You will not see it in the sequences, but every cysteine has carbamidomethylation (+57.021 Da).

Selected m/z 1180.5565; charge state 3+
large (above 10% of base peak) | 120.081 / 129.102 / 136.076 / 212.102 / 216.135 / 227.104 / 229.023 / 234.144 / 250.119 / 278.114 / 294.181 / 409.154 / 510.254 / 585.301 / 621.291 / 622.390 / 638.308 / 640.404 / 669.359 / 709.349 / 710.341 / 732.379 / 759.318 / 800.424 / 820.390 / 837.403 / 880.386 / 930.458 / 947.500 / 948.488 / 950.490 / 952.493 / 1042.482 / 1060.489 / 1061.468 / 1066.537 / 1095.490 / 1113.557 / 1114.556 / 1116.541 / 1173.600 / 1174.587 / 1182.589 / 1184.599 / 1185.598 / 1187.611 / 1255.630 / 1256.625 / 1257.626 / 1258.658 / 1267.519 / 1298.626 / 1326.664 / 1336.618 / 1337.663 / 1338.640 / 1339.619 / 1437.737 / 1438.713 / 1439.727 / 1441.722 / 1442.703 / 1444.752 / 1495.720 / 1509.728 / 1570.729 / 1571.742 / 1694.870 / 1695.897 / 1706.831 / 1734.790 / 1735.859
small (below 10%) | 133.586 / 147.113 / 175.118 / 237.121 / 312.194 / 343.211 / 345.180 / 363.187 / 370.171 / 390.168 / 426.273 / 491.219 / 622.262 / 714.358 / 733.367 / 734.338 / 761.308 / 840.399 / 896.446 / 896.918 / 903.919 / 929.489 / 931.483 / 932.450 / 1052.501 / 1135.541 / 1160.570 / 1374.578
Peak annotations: 147.113 = y1 +K, 234.144 = y2 +S, 363.187 = y3 +E, 510.254 = y4 +F, 638.308 = y5 +Q, 709.349 = y6 +A, 837.403 = y7 +Q, 950.490 = y8 +I, 1113.557 = y9 +Y, 1184.599 = y10 +A, 1255.630 = y11 +A, 1326.664 = y12 +A, 1441.722 = y13 +D, 1570.729 = y14 +E, 216.135 = b2 +KS, 426.273 = b4 +PL, 640.404 = b6 +TI, 800.424 = b7 +C, 947.500 = b8 +F, 1173.600 = b10 +PE, 129.102 = y1-18, 345.180 = y3-18, 621.291 = y5-17, 820.390 = y7-17, 622.390 = b6-18, 312.194 = b6-17^2, 929.489 = b8-18, 930.458 = b8-17, 710.341 = b12-18^2, 1442.703 = b26-18^2, 370.171 = int TGPN, 390.168 = int PEY, 585.301 = int PLTIC, 120.081 = immonium F, 136.076 = immonium Y, 1185.598 = y10 isotope, 1256.625 = y11 isotope, 1257.626 = y11 2nd isotope
Sequence: KSPLTICFPEYTGPNTYEDAAAYIQAQFESK
Match probability: 0.99
Mass error: -3.6 ppm
Matched intensity: 47%
Backbone bonds with an ion: 20 of 30
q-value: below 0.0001
Protein's organism: Homo sapiens
Measured neutral mass: 3538.648 Da

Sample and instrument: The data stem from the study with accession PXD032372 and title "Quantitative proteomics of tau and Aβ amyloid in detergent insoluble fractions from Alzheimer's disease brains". The analysed material came from Homo sapiens. Sample details: material: frontal cortex; clinical group: Alzheimer's disease. The proteins had been digested by trypsin. The instrument in this experiment was Orbitrap Eclipse; ions were fragmented by HCD.